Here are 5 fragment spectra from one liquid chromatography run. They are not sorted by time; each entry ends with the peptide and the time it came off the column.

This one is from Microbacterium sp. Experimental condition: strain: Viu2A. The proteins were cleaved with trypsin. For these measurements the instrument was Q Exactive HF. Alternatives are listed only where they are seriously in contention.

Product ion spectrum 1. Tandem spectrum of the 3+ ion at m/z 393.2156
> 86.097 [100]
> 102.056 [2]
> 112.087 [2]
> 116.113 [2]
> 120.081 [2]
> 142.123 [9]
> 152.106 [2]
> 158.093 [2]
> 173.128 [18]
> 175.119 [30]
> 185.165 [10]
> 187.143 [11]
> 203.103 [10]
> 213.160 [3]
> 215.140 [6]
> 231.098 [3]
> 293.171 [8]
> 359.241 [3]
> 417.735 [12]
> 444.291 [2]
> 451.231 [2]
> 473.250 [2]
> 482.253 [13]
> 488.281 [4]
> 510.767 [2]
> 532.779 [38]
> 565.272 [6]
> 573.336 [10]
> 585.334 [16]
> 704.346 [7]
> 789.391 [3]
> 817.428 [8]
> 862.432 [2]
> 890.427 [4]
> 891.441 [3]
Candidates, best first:
1. ITELRNFER [99%]
Marked peaks: 86.097 -> immonium L/I; 102.056 -> immonium E; 112.087 -> immonium R-NH3; 120.081 -> immonium F; 158.093 -> y1-NH3; 175.119 -> y1; 187.143 -> a2; 203.103 -> internal TE-CO; 215.140 -> b2; 231.098 -> internal TE; 417.735 -> y6 2+; 451.231 -> y3; 473.250 -> y7-H2O 2+; 482.253 -> y7 2+; 532.779 -> y8 2+; 565.272 -> y4; 704.346 -> y5-NH3; 817.428 -> y6-NH3
tR = 40.8 min

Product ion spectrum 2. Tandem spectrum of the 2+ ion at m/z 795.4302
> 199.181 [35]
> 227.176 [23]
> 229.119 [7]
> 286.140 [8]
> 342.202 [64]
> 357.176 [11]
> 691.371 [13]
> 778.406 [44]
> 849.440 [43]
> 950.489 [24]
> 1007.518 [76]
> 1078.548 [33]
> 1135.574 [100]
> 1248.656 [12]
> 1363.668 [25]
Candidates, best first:
1. ILDLGAGTASSSASLAR [99%]
Marked peaks: 199.181 -> a2; 227.176 -> b2; 229.119 -> internal LD; 286.140 -> internal DLG; 342.202 -> b3; 357.176 -> internal DLGA; 691.371 -> y7; 778.406 -> y8; 849.440 -> y9; 950.489 -> y10; 1007.518 -> y11; 1078.548 -> y12; 1135.574 -> y13; 1248.656 -> y14; 1363.668 -> y15
tR = 69.7 min

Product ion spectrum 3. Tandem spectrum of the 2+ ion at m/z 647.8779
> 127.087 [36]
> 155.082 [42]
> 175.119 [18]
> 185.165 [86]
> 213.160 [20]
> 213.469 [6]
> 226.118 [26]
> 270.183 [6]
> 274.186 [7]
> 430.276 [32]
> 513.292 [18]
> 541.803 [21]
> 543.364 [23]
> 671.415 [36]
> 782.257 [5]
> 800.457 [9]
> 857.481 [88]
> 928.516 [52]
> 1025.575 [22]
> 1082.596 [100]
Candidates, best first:
1. LVGPAGEQIGVVR [99%]
Marked peaks: 127.087 -> internal GP-CO; 155.082 -> internal GP; 175.119 -> y1; 185.165 -> a2; 213.160 -> b2; 226.118 -> internal GPA; 270.183 -> b3; 274.186 -> y2; 430.276 -> y4; 513.292 -> y10 2+; 541.803 -> y11 2+; 543.364 -> y5; 671.415 -> y6; 800.457 -> y7; 857.481 -> y8; 928.516 -> y9; 1025.575 -> y10; 1082.596 -> y11
tR = 62.5 min

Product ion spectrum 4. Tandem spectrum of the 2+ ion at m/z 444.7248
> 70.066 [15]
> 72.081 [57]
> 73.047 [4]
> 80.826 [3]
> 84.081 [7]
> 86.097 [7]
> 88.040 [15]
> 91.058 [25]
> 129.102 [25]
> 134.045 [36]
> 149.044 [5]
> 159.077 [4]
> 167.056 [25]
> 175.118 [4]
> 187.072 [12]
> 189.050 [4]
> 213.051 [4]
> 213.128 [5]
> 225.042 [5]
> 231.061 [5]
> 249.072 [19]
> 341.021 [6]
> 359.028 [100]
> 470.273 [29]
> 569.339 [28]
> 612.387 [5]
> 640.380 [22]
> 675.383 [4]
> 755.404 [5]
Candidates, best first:
1. VRVDVADD [99%]
Marked peaks: 72.081 -> immonium V; 88.040 -> immonium D; 134.045 -> y1; 159.077 -> internal AD-CO; 187.072 -> internal AD; 231.061 -> y2-H2O; 249.072 -> y2; 470.273 -> b4; 569.339 -> b5; 612.387 -> a6; 640.380 -> b6; 755.404 -> b7
tR = 28.8 min

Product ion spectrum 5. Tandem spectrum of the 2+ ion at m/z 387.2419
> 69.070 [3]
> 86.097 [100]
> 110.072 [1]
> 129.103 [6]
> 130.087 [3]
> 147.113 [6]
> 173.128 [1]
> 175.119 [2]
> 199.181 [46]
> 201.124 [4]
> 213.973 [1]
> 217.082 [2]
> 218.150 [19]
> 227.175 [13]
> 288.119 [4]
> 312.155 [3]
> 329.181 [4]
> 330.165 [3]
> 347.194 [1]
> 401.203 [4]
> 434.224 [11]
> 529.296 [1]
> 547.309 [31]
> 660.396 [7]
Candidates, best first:
1. ILLSEAK [99%]
Marked peaks: 86.097 -> immonium L/I; 129.103 -> y1-H2O; 130.087 -> y1-NH3; 147.113 -> y1; 199.181 -> a2; 201.124 -> y2-NH3; 217.082 -> internal SE; 218.150 -> y2; 227.175 -> b2; 288.119 -> internal SEA; 329.181 -> y3-H2O; 330.165 -> y3-NH3; 347.194 -> y3; 401.203 -> internal LSEA; 434.224 -> y4; 529.296 -> y5-H2O; 547.309 -> y5; 660.396 -> y6
tR = 35.5 min